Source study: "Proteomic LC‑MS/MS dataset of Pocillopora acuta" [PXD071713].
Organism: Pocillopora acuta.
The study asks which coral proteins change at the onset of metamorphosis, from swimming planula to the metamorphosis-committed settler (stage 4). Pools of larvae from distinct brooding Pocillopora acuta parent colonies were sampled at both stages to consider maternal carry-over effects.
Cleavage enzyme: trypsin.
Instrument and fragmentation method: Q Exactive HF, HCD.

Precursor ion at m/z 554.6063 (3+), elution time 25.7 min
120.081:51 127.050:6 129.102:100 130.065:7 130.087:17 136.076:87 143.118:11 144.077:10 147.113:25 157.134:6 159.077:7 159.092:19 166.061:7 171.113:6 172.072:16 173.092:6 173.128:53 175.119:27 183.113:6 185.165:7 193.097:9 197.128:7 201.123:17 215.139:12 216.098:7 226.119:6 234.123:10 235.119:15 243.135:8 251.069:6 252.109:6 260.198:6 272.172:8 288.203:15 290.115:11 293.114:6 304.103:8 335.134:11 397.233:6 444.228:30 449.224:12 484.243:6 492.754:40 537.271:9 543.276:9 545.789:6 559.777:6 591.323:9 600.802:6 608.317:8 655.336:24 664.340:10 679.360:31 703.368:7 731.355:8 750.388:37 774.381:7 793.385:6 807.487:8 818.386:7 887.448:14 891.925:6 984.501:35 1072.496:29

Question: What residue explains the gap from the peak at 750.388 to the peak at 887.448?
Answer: The two peaks differ by 137.060; this matches histidine (H), residue mass 137.059.

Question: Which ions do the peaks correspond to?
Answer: {"120.08": "imm. F", "136.08": "imm. Y", "144.08": "a_2", "172.07": "b_2", "175.12": "y_1", "197.13": "internal LT-H2O", "215.14": "internal LT", "235.12": "internal PH", "243.14": "internal EL", "293.11": "internal YE", "335.13": "b_3", "444.23": "y_8²⁺", "484.24": "y_9-NH3²⁺", "492.75": "y_9²⁺", "543.28": "y_10²⁺", "608.32": "y_5", "655.34": "y_12-H2O²⁺", "664.34": "y_12²⁺", "750.39": "y_7", "774.38": "y_14²⁺", "887.45": "y_8", "984.50": "y_9"}

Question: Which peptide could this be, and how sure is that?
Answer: NGYELTPHAAANFTR
Assignment confidence: 99%

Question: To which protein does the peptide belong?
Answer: Proteasome subunit beta (PMEA_00003657, A0AAU9WAS0, Pocillopora meandrina), residues 71 to 85.

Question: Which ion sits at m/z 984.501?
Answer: m/z 984.501, ion y_9, the last 9 residues (PHAAANFTR), charge 1+.

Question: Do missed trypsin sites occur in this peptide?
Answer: The peptide contains none.